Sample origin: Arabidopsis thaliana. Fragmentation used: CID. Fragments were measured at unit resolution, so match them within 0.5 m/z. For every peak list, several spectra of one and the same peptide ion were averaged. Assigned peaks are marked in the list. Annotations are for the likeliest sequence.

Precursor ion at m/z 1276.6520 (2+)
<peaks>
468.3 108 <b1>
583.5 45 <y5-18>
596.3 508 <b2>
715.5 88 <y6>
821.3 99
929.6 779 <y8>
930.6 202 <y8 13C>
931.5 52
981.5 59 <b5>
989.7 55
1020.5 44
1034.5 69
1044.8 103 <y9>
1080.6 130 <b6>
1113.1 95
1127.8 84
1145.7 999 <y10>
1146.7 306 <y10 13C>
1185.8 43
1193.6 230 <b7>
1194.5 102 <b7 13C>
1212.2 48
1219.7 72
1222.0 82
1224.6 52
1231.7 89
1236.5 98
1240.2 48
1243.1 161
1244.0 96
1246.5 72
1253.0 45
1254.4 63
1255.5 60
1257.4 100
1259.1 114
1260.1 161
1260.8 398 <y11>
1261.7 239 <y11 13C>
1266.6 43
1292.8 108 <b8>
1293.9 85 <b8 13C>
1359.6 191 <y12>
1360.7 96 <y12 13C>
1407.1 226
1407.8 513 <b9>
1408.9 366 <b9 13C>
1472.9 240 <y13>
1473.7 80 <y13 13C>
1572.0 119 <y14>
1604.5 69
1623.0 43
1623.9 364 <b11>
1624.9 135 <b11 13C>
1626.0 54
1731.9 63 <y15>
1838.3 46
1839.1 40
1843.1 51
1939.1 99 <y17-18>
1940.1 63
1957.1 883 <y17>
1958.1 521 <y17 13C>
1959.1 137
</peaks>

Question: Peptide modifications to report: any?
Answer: Yes, this peptide has an iTRAQ 8-plex tag on the N-terminus and carbamidomethylation on C5.

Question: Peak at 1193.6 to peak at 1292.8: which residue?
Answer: gap=99.2; residue=valine (V); residue mass=99.1

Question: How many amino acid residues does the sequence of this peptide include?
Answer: A total of 19 residues.

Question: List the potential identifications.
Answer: [iTRAQ8plex]-YQPQC[Carbamidomethyl]VLVDTDTLNTLPDR (99%)

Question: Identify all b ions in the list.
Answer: b1, b2, b5, b6, b7, b8, b9 and b11.

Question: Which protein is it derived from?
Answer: 3-dehydroquinate synthase, chloroplastic (DHQS, Q8VYV7), residues 237 to 255.

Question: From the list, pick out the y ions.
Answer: y6, y8, y9, y10, y11, y12, y13, y14, y15 and y17.